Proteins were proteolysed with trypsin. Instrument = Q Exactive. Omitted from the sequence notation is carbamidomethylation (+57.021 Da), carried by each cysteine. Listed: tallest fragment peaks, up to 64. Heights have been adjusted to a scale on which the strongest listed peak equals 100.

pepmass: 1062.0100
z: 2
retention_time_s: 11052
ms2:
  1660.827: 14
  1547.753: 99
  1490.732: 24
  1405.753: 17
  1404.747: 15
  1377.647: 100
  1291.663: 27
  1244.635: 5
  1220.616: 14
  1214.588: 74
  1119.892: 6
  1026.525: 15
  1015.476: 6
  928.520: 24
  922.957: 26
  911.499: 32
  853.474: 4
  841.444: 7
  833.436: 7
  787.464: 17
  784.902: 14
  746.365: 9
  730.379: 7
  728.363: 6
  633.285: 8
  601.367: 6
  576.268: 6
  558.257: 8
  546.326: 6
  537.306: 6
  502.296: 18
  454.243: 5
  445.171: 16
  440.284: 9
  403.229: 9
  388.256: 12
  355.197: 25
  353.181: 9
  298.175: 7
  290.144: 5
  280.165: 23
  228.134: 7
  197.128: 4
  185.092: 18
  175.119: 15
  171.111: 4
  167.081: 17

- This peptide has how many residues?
  Length: 18 residues.

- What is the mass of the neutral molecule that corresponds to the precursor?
  With 1.00728 as the proton mass, (m/z − 1.00728) × 2 = 2122.005 Da.

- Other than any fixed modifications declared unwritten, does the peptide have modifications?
  No, nothing to report.

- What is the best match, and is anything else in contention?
  YDPSIGIYGMDFYVVLDR (99%)

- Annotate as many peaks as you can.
  y1 at 175.119; y2 at 290.144; y3 at 403.229; y4 at 502.296; y5 at 601.367; y7 at 911.499; y8 at 1026.525; y10 at 1214.588; y11 at 1377.647; y12 at 1490.732; y13 at 1547.753; y14 at 1660.827; y16^2 at 922.957; b5 at 576.268; b6 at 633.285; b7 at 746.365; b4-H2O at 445.171; b5-H2O at 558.257; b7-H2O at 728.363; internal PS-H2O at 167.081; internal IG at 171.111; internal PS at 185.092; internal PSI-H2O at 280.165; internal PSI at 298.175; internal PSIG at 355.197

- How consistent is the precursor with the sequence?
  From the calculated m/z, 1062.0113, an error of -1.3 ppm follows.

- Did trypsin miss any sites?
  No site was missed.